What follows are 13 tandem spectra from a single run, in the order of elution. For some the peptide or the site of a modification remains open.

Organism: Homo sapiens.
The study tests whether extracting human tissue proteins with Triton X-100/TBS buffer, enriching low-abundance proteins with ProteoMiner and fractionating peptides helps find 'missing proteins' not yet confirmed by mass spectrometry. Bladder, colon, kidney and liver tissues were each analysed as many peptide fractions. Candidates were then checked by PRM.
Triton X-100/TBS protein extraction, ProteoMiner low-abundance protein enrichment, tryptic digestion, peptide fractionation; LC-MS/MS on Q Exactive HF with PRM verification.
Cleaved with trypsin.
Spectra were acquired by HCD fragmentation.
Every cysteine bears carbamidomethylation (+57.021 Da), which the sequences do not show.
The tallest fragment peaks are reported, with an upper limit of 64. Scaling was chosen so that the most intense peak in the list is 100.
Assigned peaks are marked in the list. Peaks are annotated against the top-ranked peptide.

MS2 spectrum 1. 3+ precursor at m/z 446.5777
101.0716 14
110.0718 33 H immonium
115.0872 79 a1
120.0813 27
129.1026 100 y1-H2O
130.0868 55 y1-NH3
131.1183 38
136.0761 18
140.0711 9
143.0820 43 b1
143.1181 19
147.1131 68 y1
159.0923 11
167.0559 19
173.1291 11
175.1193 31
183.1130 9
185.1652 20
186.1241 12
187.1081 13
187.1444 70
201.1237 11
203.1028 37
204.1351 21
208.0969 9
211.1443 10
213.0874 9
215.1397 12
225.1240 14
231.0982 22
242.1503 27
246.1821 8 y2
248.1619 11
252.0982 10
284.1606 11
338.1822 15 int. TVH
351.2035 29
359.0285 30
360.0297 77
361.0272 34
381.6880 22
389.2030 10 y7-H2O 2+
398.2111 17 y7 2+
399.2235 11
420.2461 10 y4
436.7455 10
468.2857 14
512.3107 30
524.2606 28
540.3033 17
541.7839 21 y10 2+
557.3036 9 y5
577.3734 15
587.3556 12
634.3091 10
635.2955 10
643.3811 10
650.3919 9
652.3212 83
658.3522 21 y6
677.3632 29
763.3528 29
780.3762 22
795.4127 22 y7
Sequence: (carb)-VLSTVHTHSSVK - very high
Modifications: carbamylation on the N-terminus; Share of listed intensity explained: 33%; Source protein: Aminoacyl tRNA synthase complex-interacting multifunctional protein 2 (AIMP2, Q13155); Species: Homo sapiens; Measured neutral mass: 1336.711 Da

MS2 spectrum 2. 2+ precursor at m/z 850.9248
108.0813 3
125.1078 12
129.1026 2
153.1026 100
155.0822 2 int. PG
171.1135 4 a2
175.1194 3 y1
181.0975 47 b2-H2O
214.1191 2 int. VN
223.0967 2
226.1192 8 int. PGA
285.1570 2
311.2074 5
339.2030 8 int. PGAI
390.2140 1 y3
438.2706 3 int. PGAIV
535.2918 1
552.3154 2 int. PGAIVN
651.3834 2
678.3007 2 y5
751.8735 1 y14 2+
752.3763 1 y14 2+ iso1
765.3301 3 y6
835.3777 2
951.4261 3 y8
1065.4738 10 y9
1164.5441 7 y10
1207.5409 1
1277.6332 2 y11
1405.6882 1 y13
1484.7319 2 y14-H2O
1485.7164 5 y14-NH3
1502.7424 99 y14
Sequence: (ac)-GVPGAIVNVSSQCSQR - very high
Modifications: acetylation on the N-terminus; Share of listed intensity explained: 62%; Source protein: L-xylulose reductase (DCXR, Q7Z4W1); Species: Homo sapiens; Measured neutral mass: 1699.835 Da

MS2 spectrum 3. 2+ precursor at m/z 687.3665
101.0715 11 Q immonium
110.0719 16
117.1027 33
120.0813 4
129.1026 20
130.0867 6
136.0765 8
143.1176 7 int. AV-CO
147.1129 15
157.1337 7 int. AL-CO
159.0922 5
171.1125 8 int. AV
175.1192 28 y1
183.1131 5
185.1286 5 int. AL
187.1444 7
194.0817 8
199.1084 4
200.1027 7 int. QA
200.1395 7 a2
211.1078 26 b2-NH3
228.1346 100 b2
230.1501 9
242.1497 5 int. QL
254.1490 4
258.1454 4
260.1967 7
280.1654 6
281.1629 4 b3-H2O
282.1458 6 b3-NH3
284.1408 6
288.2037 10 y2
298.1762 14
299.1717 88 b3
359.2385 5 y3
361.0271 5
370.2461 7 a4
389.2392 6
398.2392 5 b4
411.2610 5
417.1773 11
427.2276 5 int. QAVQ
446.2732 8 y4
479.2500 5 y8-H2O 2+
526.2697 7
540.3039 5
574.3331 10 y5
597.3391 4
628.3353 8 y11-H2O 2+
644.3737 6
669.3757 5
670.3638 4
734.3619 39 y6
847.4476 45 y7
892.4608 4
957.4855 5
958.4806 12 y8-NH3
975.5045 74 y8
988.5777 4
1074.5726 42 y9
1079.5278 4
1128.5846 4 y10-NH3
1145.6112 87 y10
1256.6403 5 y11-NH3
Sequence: VQAVQLCQSALR selected as M+1 - high
Modifications: only the fixed ones; Share of listed intensity explained: 73%; Source protein: Nesprin-1 (SYNE1, Q8NF91); Species: Homo sapiens; Measured neutral mass: 1372.718 Da (M+1 peak)

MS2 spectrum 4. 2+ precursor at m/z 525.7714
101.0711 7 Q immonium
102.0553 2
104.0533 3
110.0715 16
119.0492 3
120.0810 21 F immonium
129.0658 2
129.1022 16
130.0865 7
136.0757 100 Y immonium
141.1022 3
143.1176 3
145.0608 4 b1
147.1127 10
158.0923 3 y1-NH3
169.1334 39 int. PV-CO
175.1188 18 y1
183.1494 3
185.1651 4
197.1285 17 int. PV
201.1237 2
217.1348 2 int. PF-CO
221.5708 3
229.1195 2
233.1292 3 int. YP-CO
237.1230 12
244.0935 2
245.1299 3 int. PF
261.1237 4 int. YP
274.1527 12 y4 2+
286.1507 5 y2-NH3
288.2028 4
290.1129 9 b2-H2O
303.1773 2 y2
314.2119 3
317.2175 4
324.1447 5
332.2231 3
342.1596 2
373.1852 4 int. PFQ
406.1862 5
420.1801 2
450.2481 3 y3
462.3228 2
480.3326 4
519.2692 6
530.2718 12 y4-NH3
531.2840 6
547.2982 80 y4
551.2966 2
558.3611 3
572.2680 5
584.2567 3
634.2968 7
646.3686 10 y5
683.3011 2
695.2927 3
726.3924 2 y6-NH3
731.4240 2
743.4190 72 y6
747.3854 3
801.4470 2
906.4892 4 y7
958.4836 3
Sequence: (carb)-TYPVPFQR - very high
Modifications: carbamylation on the N-terminus; Share of listed intensity explained: 72%; Source protein: UDP-glucuronosyltransferase 1A1 (UGT1A1, P22309); Species: Homo sapiens; Measured neutral mass: 1049.528 Da

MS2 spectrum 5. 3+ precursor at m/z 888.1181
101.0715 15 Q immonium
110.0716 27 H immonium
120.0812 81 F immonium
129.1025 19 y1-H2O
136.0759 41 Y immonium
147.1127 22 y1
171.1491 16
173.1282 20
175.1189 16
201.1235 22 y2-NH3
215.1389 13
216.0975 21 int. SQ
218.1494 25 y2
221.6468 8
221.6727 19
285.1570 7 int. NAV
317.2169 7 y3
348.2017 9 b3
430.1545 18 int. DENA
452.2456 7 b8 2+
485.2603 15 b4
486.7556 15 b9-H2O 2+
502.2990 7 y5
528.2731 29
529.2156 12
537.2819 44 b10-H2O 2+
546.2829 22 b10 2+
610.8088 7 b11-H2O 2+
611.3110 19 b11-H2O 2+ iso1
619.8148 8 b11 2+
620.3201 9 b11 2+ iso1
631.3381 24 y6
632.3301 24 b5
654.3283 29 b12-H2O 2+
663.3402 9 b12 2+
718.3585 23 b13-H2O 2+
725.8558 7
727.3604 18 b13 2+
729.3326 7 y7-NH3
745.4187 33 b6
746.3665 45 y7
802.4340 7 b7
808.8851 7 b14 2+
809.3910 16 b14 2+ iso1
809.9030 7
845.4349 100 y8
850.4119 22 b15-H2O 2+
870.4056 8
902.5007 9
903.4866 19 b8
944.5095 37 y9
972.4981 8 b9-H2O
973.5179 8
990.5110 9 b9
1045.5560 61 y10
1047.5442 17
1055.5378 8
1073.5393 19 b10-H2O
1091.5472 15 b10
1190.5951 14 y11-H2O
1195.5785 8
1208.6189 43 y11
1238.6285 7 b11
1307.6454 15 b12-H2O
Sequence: PIHHFLGTSTFSQYTVVDENAVAK selected as M+1 - high
Modifications: none; Share of listed intensity explained: 84%; Source protein: All-trans-retinol dehydrogenase [NAD(+)] ADH1B (ADH1B, P00325); Species: Homo sapiens; Measured neutral mass: 2661.332 Da (M+1 peak)

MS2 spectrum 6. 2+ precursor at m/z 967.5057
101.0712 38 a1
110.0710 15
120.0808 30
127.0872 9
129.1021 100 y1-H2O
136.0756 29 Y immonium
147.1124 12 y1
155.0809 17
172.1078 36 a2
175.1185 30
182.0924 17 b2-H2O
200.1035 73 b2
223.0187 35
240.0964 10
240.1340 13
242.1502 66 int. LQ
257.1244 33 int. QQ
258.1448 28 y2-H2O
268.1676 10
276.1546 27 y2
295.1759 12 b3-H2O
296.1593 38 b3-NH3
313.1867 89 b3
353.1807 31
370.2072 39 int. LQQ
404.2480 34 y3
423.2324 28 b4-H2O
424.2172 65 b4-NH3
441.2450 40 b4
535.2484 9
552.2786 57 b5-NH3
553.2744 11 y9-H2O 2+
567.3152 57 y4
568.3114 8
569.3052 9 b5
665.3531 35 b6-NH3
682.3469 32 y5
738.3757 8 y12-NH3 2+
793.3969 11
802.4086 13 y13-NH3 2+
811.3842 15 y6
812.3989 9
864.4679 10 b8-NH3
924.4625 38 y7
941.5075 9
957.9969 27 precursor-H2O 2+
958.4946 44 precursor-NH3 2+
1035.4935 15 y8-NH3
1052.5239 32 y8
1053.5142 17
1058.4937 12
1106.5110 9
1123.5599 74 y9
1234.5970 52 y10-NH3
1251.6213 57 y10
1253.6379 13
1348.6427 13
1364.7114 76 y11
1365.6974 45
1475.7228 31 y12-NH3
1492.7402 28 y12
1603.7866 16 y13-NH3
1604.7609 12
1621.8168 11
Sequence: QALQQLQAQLEDYKEK selected as M+1 - high
Modifications: none; Share of listed intensity explained: 80%; Source protein: Cingulin (CGN, Q9P2M7); Species: Homo sapiens; Measured neutral mass: 1932.997 Da (M+1 peak)

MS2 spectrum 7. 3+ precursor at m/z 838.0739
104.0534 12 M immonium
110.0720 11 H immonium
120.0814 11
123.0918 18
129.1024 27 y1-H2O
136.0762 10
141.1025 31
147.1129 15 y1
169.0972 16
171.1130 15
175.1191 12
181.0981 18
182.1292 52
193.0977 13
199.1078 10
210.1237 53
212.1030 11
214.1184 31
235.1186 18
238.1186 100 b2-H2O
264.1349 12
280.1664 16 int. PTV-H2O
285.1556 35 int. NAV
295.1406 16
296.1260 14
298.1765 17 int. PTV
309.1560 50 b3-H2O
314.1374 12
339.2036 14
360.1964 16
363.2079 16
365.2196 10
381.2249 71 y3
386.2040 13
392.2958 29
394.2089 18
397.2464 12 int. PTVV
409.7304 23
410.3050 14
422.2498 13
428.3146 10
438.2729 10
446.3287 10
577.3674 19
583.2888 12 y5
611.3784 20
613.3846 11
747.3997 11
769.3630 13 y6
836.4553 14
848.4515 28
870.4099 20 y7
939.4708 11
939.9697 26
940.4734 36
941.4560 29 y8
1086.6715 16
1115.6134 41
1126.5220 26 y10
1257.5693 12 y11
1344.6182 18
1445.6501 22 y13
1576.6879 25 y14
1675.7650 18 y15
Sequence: (ac)-VNAVNPTVVMTSMGQATWSDPHK - very high
Modifications: acetylation on the N-terminus; Share of listed intensity explained: 40%; Source protein: L-xylulose reductase (DCXR, Q7Z4W1); Species: Homo sapiens; Measured neutral mass: 2511.200 Da

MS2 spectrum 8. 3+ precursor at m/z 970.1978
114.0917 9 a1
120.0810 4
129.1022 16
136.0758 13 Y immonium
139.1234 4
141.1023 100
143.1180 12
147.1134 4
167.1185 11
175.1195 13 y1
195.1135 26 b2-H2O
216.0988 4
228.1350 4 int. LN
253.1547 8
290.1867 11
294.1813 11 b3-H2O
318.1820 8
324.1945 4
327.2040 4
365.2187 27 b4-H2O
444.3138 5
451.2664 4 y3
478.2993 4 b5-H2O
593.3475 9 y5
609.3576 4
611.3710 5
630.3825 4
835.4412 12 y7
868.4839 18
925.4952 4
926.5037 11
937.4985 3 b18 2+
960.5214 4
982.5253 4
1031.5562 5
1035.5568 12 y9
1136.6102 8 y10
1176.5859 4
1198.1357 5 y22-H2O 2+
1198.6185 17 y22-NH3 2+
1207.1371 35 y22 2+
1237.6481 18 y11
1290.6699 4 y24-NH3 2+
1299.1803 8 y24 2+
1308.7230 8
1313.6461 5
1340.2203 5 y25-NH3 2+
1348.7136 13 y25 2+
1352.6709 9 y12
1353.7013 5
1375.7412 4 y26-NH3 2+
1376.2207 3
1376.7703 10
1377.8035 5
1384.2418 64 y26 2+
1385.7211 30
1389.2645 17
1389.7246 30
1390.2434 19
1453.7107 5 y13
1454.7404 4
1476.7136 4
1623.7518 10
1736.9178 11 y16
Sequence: (ac)-VAVAIPNRPPDAVLTDTTSLNQAALYR - high
Modifications: acetylation on the N-terminus; Share of listed intensity explained: 46%; Source protein: Peroxisomal multifunctional enzyme type 2 (HSD17B4, P51659); Species: Homo sapiens; Measured neutral mass: 2907.572 Da

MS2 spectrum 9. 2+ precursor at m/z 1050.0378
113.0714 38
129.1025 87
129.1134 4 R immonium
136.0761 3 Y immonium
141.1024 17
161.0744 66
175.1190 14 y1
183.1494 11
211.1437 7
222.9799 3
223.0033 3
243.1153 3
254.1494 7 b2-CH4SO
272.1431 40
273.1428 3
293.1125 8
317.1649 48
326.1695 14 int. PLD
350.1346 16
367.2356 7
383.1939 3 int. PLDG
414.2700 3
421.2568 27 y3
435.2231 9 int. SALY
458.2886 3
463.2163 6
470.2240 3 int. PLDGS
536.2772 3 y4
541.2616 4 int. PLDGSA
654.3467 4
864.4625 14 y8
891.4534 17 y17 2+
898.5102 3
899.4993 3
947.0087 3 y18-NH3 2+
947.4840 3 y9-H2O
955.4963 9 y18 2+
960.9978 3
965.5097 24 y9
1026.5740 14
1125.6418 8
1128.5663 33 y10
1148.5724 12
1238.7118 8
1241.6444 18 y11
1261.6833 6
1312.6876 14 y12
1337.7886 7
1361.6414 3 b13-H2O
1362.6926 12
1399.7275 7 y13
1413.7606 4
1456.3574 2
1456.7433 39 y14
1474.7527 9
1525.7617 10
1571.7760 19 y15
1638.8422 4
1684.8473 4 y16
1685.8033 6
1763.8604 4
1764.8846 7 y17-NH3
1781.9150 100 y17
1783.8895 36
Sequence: (ac)-M(ox)KPLDGSALYTGSALDFVR - high
Modifications: acetylation on the N-terminus and oxidation on M1; Share of listed intensity explained: 44%; Source protein: Collagen alpha-3(VI) chain (COL6A3, P12111); Species: Homo sapiens; Measured neutral mass: 2098.061 Da

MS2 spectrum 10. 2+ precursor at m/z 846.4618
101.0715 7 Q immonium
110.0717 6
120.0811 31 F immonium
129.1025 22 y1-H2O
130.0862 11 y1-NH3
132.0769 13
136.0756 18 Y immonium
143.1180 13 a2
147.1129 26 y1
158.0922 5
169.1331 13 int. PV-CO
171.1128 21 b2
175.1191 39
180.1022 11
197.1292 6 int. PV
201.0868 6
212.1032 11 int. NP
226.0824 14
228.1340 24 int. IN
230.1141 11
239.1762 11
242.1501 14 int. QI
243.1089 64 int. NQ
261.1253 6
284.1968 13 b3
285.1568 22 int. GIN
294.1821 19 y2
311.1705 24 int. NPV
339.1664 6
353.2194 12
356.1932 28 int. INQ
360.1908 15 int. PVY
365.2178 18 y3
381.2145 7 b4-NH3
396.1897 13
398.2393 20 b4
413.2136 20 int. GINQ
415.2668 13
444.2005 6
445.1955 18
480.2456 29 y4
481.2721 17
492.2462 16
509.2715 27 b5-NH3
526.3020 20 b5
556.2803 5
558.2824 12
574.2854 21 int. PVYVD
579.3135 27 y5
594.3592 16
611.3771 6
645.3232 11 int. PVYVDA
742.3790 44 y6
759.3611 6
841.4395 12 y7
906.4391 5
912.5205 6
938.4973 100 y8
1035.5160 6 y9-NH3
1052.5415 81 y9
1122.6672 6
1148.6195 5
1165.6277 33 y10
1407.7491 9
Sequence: LGINQINPVYVDAFK selected as M+1 - high
Modifications: none; Share of listed intensity explained: 74%; Source protein: Cysteine protease ATG4A (ATG4A, Q8WYN0); Species: Homo sapiens; Measured neutral mass: 1690.909 Da (M+1 peak)

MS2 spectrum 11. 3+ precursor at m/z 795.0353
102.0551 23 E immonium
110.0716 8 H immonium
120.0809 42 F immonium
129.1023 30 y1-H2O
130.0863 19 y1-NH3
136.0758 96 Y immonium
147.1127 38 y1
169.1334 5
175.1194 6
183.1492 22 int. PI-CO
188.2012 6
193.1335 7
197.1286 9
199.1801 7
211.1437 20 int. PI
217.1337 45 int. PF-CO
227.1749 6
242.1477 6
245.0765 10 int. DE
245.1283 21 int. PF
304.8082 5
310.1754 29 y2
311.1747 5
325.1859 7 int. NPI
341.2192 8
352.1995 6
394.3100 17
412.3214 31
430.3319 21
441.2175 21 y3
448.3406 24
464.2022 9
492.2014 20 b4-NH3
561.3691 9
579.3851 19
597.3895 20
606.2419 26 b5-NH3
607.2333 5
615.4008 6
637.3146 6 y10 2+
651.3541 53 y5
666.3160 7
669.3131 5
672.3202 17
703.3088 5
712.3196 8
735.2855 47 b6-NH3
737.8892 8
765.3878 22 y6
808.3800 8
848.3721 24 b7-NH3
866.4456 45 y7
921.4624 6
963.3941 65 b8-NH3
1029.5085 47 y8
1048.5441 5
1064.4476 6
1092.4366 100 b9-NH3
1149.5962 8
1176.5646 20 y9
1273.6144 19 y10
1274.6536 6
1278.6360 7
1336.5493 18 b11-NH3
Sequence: QWGHNELDEPFYTNPIMYK selected as M+1 - high
Modifications: none; Share of listed intensity explained: 74%; Source protein: 2-oxoadipate dehydrogenase complex component E1 (DHTKD1, Q96HY7); Species: Homo sapiens; Measured neutral mass: 2382.084 Da (M+1 peak)

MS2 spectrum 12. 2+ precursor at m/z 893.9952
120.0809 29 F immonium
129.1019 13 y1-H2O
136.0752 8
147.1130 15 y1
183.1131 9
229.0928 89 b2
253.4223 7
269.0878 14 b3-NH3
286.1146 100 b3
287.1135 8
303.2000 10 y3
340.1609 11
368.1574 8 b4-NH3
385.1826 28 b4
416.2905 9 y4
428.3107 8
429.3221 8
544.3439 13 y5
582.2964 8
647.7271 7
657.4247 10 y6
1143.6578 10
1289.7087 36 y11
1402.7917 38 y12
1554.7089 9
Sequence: NNGVLFEN(deam)QLLQIGVK - low or NNGVLFENQ(deam)LLQIGVK - very low
Source protein: AP-2 complex subunit alpha-1 (AP2A1, O95782); Species: Homo sapiens; Measured neutral mass: 1785.976 Da

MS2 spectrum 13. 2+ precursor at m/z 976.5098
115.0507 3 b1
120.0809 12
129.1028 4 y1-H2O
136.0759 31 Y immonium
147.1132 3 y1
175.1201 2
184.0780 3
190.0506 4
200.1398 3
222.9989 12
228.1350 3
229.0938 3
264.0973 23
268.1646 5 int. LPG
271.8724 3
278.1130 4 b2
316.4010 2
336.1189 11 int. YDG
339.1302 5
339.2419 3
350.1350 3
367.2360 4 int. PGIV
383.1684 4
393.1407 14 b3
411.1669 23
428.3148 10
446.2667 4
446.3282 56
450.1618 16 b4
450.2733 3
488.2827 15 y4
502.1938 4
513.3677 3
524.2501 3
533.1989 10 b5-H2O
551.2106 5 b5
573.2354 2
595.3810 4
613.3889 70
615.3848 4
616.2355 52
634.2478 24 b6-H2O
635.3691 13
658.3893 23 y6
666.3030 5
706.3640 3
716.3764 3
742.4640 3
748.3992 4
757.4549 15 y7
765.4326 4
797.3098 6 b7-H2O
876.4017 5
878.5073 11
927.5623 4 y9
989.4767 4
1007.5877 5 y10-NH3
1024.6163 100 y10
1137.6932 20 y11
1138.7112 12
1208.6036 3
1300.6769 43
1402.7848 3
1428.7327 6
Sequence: (carb)-AYDGTTYLPGIVGLNNIK - very high
Modifications: carbamylation on the N-terminus; Share of listed intensity explained: 42%; Source protein: Ubiquitin carboxyl-terminal hydrolase 39 (USP39, Q53GS9); Species: Homo sapiens; Measured neutral mass: 1951.005 Da